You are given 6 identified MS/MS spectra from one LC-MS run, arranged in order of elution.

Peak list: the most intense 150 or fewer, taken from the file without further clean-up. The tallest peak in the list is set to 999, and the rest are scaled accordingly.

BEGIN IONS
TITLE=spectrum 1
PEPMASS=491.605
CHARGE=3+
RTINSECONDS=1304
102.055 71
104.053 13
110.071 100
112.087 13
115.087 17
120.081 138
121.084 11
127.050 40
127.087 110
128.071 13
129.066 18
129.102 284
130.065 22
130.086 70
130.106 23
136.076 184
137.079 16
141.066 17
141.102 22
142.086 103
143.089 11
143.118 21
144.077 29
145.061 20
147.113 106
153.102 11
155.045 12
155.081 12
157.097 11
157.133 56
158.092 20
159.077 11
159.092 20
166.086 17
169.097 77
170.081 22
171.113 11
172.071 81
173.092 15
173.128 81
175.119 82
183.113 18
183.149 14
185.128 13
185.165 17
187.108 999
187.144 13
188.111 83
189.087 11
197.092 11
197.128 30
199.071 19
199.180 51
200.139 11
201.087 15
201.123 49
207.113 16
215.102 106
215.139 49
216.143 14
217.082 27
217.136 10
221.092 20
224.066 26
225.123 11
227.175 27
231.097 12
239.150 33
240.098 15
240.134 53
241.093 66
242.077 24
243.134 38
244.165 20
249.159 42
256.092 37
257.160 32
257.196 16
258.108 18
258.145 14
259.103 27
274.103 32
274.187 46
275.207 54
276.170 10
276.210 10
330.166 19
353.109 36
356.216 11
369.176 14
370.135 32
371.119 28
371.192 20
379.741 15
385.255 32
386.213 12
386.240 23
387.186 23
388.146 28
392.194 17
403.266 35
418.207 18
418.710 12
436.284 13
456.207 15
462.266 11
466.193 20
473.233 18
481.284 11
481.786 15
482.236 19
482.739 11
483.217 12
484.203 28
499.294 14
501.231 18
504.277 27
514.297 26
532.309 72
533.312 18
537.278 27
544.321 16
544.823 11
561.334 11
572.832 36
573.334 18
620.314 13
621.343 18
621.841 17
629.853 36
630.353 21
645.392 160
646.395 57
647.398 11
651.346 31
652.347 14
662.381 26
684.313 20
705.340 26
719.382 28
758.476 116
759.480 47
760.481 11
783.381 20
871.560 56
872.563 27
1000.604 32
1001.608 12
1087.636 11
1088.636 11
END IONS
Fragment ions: a2+ (187.108) | y1-H2O+ (129.102) | y5+ (645.392) | y6+ (758.476) | y1+ (147.113) | b2+ (215.102) | a2+ iso1 (188.111) | y4+ (532.309) | immonium E (102.055) | y1-NH3+ (130.086) | int(NGS-H2O) (241.093) | y5+ iso1 (646.395) | y7+ (871.560) | y2+ (275.207) | y6+ iso1 (759.480) | int(GSE-H2O) (256.092) | y10++ (572.832) | y11++ (629.853) | y3+ (403.266) | int(GSE) (274.103) | y8+ (1000.604) | y3-H2O+ (385.255) | int(NGSE) (388.146) | int(NGS) (259.103) | y7+ iso1 (872.563) | y4-H2O+ (514.297) | y3-NH3+ (386.240) | int(GSEL) (387.186) | y1-H2O+ iso1 (130.106) | y11++ iso1 (630.353) | int(IEQ) (371.192) | int(SEL) (330.166) | y10++ iso1 (573.334) | y11-NH3++ (621.343) | y4+ iso1 (533.312) | y11-NH3++ iso1 (621.841) | y9++ (544.321) | y2-H2O+ (257.196) | y6++ (379.741) | y4-NH3++ (258.145) | y7++ (436.284) | y8+ iso1 (1001.608) | y5+ iso2 (647.398) | b2-H2O+ (197.092) | int(ELI) (356.216) | y9++ iso1 (544.823) | y9+ (1087.636) | y9+ iso1 (1088.636) | y6+ iso2 (760.481) | y2+ iso1 (276.210)
Putative peptide: DVNGSELIIEQKK [secure]
Theoretical neutral mass: 1471.7882 Da | Observed mass: 1471.793 Da

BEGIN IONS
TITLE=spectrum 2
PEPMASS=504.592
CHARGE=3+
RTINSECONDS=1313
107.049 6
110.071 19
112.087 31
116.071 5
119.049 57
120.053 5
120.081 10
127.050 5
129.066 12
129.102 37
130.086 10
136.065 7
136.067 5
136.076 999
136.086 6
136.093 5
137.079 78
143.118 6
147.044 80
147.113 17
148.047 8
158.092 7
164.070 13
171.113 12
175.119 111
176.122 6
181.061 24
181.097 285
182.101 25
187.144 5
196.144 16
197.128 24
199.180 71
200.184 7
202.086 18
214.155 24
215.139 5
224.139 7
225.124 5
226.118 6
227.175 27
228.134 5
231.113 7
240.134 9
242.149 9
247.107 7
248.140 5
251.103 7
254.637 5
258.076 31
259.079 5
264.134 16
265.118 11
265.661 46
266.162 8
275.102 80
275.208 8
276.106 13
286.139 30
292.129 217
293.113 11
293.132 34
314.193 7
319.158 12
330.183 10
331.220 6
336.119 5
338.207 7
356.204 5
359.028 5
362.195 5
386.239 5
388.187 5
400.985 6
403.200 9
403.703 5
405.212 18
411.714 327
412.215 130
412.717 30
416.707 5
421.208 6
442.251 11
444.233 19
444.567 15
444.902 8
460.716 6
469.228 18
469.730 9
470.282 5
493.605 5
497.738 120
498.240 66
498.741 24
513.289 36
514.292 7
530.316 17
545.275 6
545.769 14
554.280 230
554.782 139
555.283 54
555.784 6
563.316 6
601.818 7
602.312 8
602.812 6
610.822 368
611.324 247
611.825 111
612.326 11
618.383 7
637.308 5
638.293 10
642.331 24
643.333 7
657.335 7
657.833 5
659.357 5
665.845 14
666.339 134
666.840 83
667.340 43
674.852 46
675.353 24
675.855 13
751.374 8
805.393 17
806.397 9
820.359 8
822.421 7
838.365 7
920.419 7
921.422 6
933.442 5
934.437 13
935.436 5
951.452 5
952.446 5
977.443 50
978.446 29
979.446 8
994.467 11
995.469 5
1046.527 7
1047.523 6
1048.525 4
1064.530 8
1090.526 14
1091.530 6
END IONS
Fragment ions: immonium Y (136.076) | y10++ (610.822) | y6++ (411.714) | y10++ iso1 (611.324) | y9++ (554.280) | b2+ (292.129) | y9++ iso1 (554.782) | y11-NH3++ (666.339) | y6++ iso1 (412.215) | y8++ (497.738) | y1+ (175.119) | y10++ iso2 (611.825) | y11-NH3++ iso1 (666.840) | b2-NH3+ (275.102) | immonium Y iso1 (137.079) | int(IL-CO) (199.180) | y8++ iso1 (498.240) | y9++ iso2 (555.283) | y8-NH3+ (977.443) | y4++ (265.661) | y11++ (674.852) | y11-NH3++ iso2 (667.340) | y4-NH3+ (513.289) | b2+ iso1 (293.132) | immonium R-NH3 (112.087) | int(LGD) (286.139) | y6++ iso2 (412.717) | y8-NH3+ iso1 (978.446) | int(IL) (227.175) | y11++ iso1 (675.353) | y5-NH3+ (642.331) | y8++ iso2 (498.741) | int(QI-CO) (214.155) | b3+ (405.212) | y7++ (469.228) | y6-NH3+ (805.393) | y4+ (530.316) | a2+ (264.134) | y9-NH3++ (545.769) | y11-H2O++ (665.845) | y9-NH3+ (1090.526) | b2-NH3+ iso1 (276.106) | y11++ iso2 (675.855) | int(LG) (171.113) | y10++ iso3 (612.326) | int(YE-CO) (265.118) | y3-NH3+ (442.251) | y8+ (994.467) | int(YE) (293.113) | y5++ (330.183) | y7++ iso1 (469.730) | int(QI) (242.149) | y6-NH3++ (403.200) | y6-NH3+ iso1 (806.397) | y8-NH3+ iso2 (979.446) | y4++ iso1 (266.162) | y10-NH3++ (602.312) | y7-NH3+ (920.419) | y10-H2O++ (601.818) | y2-NH3+ (314.193) | y4-NH3+ iso1 (514.292) | y5-NH3+ iso1 (643.333) | int(IL-CO) iso1 (200.184) | y6+ (822.421) | y1-NH3+ (158.092) | y2+ (331.220) | y7-NH3++ (460.716) | y1+ iso1 (176.122) | y9-NH3+ iso1 (1091.530) | y9-H2O++ (545.275) | y9++ iso3 (555.784) | y10-NH3++ iso1 (602.812) | int(LG-CO) (143.118) | y7-NH3+ iso1 (921.422) | y6-NH3++ iso1 (403.703) | int(GDY) (336.119) | int(AQR) (356.204) | y5+ (659.357) | b3-NH3+ (388.187) | y8+ iso1 (995.469)
Putative peptide: YQILGDYEAQRR [secure]
Theoretical neutral mass: 1510.7528 Da | Observed mass: 1510.754 Da

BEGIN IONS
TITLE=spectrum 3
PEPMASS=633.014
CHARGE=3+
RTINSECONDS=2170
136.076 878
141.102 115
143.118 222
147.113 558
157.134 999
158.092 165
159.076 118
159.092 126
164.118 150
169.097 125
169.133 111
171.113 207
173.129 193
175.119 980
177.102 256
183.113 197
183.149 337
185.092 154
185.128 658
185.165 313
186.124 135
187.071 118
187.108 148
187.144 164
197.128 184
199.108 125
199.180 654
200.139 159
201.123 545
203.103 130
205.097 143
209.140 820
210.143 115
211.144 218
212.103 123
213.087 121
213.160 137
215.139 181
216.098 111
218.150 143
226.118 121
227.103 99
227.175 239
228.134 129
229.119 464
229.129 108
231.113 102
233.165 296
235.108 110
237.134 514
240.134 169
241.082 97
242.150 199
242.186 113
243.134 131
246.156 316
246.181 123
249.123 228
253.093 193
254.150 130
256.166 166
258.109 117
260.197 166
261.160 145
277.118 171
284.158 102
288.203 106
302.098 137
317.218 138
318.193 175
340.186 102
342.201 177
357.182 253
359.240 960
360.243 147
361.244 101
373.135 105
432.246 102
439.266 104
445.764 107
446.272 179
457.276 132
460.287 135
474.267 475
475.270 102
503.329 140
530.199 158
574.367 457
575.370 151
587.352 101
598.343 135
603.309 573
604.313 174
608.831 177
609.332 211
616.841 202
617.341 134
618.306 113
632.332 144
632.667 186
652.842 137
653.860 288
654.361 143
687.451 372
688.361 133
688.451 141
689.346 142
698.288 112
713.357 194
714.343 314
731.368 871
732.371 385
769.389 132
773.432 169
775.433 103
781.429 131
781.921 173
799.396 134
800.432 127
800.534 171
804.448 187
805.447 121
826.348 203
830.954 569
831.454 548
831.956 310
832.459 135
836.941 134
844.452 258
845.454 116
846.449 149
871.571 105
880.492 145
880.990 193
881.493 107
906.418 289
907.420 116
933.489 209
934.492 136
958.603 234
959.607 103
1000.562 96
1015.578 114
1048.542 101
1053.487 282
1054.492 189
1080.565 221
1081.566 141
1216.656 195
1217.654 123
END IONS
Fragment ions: y1+ (175.119) | y3+ (359.240) | a2+ (209.140) | y14++ (830.954) | y14++ iso1 (831.454) | b2+ (237.134) | y4+ (474.267) | y2+ (246.156) | y14++ iso2 (831.956) | y10++ (616.841) | y15++ iso1 (880.990) | int(LDL) (342.201) | b3-H2O+ (318.193) | y1-NH3+ (158.092) | y3+ iso1 (360.243) | y15++ (880.492) | y14++ iso3 (832.459) | y10++ iso1 (617.341) | a2+ iso1 (210.143) | y2-NH3+ (229.129) | y15++ iso2 (881.493) | y7++ (445.764) | y4+ iso1 (475.270) | y5+ (587.352)
Putative peptide: HVVITDVNEFRLDLAR [secure]
Theoretical neutral mass: 1896.0217 Da | Observed mass: 1896.020 Da

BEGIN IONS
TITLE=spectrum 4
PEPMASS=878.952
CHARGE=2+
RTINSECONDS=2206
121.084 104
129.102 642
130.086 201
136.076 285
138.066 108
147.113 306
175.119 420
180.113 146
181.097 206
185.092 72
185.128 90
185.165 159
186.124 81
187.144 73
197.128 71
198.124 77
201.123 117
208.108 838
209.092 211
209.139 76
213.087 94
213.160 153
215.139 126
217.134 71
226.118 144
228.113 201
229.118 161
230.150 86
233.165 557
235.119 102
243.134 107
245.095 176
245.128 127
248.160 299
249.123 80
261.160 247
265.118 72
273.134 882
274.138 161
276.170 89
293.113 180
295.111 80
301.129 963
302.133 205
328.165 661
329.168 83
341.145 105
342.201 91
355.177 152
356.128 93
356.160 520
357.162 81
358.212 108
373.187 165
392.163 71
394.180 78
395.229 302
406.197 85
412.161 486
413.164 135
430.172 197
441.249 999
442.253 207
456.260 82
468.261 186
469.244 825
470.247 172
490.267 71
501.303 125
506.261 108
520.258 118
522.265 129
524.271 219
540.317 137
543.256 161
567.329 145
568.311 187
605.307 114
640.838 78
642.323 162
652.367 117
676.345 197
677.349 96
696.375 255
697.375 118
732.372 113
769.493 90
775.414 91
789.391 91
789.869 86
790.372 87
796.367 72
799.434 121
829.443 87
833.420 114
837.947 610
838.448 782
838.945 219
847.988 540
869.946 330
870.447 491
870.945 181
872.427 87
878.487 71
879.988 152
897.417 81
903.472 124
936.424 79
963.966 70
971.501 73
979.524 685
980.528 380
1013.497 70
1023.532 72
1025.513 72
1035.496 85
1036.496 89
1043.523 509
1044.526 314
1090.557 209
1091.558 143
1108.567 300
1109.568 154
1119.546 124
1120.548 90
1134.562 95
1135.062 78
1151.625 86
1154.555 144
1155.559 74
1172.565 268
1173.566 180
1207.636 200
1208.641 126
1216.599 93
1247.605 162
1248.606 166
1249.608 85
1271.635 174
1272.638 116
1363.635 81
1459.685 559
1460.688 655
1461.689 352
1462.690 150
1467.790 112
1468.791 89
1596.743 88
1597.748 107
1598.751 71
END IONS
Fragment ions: b2-H2O+ (208.108) | b4-NH3+ (469.244) | y8-CH4SO+ (979.524) | y1-H2O+ (129.102) | b3-NH3+ (356.160) | y8+ (1043.523) | parent-NH3++ (870.447) | y8-CH4SO+ iso1 (980.528) | parent-H2O++ (869.946) | y8+ iso1 (1044.526) | y1+ (147.113) | y3+ (395.229) | y9-CH4SO+ (1108.567) | y2+ (248.160) | y9+ (1172.565) | b6-H2O+ (696.375) | y4+ (524.271) | b2-NH3+ (209.092) | y1-NH3+ (130.086) | y10-CH4SO+ (1207.636) | b5-NH3+ (568.311) | b4-H2O+ (468.261) | parent-NH3++ iso1 (870.945) | y9+ iso1 (1173.566) | y10+ (1271.635) | b4-NH3+ iso1 (470.247) | b3+ (373.187) | y9-CH4SO+ iso1 (1109.568) | b3-H2O+ (355.177) | b5-H2O+ (567.329) | b2+ (226.118) | y9-H2O+ (1154.555) | y8++ (522.265) | y10-CH4SO+ iso1 (1208.641) | y6+ (799.434) | int(PM[Oxidation]FK) (520.258) | b6-H2O+ iso1 (697.375) | y5+ (652.367) | y10+ iso1 (1272.638) | y12-CH4SO+ (1467.790) | y4-H2O+ (506.261) | int(PFL) (358.212) | b10-NH3+ (1216.599) | int(LVE) (342.201) | y12-CH4SO+ iso1 (1468.791) | y2-H2O+ (230.150) | b3-NH3+ iso1 (357.162) | a2+ (198.124) | y9-H2O+ iso1 (1155.559) | y8-H2O+ (1025.513) | int(PM[Oxidation]FKEF) (796.367) | y8-CH4SO++ (490.267) | int(PM[Oxidation]F) (392.163)
Putative peptide: QPFLVEPM[Oxidation]FKEFTK [secure]
Theoretical neutral mass: 1755.8906 Da | Observed mass: 1755.889 Da
Probably mixed in: HYEIVFM[Oxidation]VHPDQSEQVAGMIER [z=3] - y1+ (175.119) | b2+ (301.129) | b3+ (430.172) | b4+ (543.256) | y5+ (605.307) | b5+ (642.323) | y6+ (676.345) | y7+ (775.414) | b6+ (789.391) | y8+ (903.472) | b7+ (936.424) | b8+ (1035.496) | y10+ (1119.546) | y11+ (1247.605) | y13+ (1459.685) | y14+ (1596.743)

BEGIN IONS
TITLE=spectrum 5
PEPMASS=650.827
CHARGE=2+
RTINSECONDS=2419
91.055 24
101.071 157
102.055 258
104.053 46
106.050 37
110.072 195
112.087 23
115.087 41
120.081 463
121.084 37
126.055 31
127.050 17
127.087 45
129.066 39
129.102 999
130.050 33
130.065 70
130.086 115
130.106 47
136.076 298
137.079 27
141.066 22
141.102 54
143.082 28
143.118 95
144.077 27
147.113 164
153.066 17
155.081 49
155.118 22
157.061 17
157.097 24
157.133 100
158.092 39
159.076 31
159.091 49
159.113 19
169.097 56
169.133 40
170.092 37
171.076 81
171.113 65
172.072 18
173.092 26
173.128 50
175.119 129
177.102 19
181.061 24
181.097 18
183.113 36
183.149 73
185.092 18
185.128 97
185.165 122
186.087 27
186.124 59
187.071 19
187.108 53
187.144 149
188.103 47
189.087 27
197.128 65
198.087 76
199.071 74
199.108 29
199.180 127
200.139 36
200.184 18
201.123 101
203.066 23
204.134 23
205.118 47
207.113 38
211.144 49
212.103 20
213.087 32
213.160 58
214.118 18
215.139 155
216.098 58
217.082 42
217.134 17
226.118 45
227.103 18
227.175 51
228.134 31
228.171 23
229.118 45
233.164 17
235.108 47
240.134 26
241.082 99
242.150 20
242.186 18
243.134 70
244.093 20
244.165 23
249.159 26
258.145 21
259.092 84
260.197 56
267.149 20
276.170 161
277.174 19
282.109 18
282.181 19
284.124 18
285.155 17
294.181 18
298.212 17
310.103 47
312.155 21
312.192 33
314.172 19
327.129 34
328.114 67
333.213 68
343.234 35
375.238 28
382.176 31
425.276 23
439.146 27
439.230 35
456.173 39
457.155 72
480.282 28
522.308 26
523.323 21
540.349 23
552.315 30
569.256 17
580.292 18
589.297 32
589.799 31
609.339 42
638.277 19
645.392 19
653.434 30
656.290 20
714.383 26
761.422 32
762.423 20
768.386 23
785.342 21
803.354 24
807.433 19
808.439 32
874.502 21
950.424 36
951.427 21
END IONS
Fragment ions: immonium F (120.081) | immonium E (102.055) | a1+ (101.071) | b2-H2O+ (198.087) | b2-NH3+ (199.071) | b4-NH3+ (457.155) | y3+ (333.213) | b3-NH3+ (328.114) | b2+ (216.098) | y2-H2O+ (187.108) | a2+ (188.103) | y2+ (205.118) | y5-H2O+ (609.339) | b4-H2O+ (456.173) | y1+ (106.050) | immonium F iso1 (121.084) | b8-H2O+ (950.424) | b3-H2O+ (327.129) | b10-H2O++ (589.297) | int(SFF) (382.176) | b10-H2O++ iso1 (589.799) | y4+ (480.282) | int(FKV) (375.238) | y6+ (714.383) | int(FFKV) (522.308) | b7-H2O+ (803.354) | b8-H2O+ iso1 (951.427) | b6-H2O+ (656.290) | b5-H2O+ (569.256)
Putative peptide: QSEELSFFKVS [secure]
Theoretical neutral mass: 1299.6347 Da | Observed mass: 1299.639 Da

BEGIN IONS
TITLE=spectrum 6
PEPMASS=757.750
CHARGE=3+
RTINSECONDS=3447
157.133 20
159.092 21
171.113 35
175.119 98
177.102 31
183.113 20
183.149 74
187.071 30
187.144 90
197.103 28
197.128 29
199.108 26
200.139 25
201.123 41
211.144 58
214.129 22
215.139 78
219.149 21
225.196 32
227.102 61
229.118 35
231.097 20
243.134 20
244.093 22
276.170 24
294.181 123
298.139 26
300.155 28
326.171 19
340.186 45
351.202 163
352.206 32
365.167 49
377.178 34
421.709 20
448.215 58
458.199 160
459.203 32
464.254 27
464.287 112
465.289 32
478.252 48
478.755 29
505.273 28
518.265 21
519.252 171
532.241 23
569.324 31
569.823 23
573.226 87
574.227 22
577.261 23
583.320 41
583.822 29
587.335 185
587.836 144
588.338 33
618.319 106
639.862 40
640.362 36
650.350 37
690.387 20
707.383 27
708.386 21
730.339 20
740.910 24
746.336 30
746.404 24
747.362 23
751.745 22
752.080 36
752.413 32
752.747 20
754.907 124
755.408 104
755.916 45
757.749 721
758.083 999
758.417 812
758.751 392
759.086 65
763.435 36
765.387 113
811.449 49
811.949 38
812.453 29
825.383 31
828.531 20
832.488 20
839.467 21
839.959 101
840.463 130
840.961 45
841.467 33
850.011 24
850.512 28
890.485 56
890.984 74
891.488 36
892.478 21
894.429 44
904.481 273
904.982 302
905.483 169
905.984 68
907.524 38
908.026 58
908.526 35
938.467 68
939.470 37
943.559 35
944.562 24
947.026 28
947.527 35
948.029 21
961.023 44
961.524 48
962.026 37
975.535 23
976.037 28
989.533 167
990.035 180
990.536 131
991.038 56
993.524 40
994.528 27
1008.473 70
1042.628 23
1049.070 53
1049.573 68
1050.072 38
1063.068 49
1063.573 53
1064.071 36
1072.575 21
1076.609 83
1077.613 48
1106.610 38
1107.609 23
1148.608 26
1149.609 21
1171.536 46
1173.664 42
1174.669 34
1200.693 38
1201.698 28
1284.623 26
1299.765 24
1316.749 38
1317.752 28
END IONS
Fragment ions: parent+++ iso1 (758.083) | parent+++ iso2 (758.417) | parent+++ (757.749) | parent+++ iso3 (758.751) | b16++ iso1 (904.982) | b16++ (904.481) | b18++ iso1 (990.035) | b16++ iso2 (905.483) | b18++ (989.533) | y3+ (351.202) | b4+ (458.199) | b18++ iso2 (990.536) | b15++ iso1 (840.463) | b13++ (754.907) | y2+ (294.181) | y4+ (464.287) | b13++ iso1 (755.408) | b15++ (839.959) | int(IT-CO) (187.144) | b5+ (573.226) | int(IT) (215.139) | int(LP-CO) (183.149) | b8-NH3+ (938.467) | b16++ iso3 (905.984) | int(LP) (211.144) | y16++ iso1 (908.026) | b18++ iso3 (991.038) | b19++ iso1 (1063.573) | b6++ (365.167) | b19++ (1063.068) | b14++ (811.449) | b8++ (478.252) | b17++ iso1 (961.524) | b15++ iso2 (840.961) | b13++ iso2 (755.916) | b17++ (961.023) | b10++ (583.320) | b11++ (639.862) | y9+ (993.524) | y16++ (907.524) | y12+ (1316.749) | y10+ (1106.610) | b14++ iso1 (811.949) | b17++ iso2 (962.026) | y6+ (650.350) | b8-NH3+ iso1 (939.470) | y7+ (763.435) | b19++ iso2 (1064.071) | parent-NH3+++ (752.080) | b11++ iso1 (640.362) | int(LG) (171.113) | y16++ iso2 (908.526) | b15++ iso3 (841.467) | y3+ iso1 (352.206) | y4+ iso1 (465.289) | b4+ iso1 (459.203) | parent-NH3+++ iso1 (752.413) | b7-NH3+ (825.383) | int(GE) (187.071) | b10++ iso1 (583.822) | b8++ iso1 (478.755) | b14++ iso2 (812.453) | int(IT-H2O) (197.128) | b2-NH3+ (197.103) | y15++ iso1 (850.512) | y12+ iso1 (1317.752) | int(ELG) (300.155) | y9+ iso1 (994.528) | b10-NH3+ (1148.608) | y2-H2O+ (276.170) | y15++ (850.011) | y7-NH3+ (746.404) | y10+ iso1 (1107.609) | parent-H2O+++ (751.745) | b2+ (214.129) | b5+ iso1 (574.227) | b9-NH3++ (518.265) | b10-NH3+ iso1 (1149.609) | y8+ (892.478) | b7++ (421.709) | int(TE) (231.097) | parent-NH3+++ iso2 (752.747) | int(EL) (243.134) | b12++ (690.387)
Putative peptide: GREDDRLLPIITELGELGFK [secure]
Theoretical neutral mass: 2270.2270 Da | Observed mass: 2270.228 Da

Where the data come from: In terms of species, the sample is from Aliivibrio salmonicida LFI1238. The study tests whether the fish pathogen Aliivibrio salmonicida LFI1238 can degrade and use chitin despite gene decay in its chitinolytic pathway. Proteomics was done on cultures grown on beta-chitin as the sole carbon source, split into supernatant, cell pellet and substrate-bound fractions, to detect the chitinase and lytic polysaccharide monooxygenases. Sample details: strain: LFI1238; medium: minimal medium with 1% beta-chitin as sole carbon source; time: mid-exponential phase. Enzyme: trypsin. Acquisition details: instrument Q Exactive, fragmentation HCD.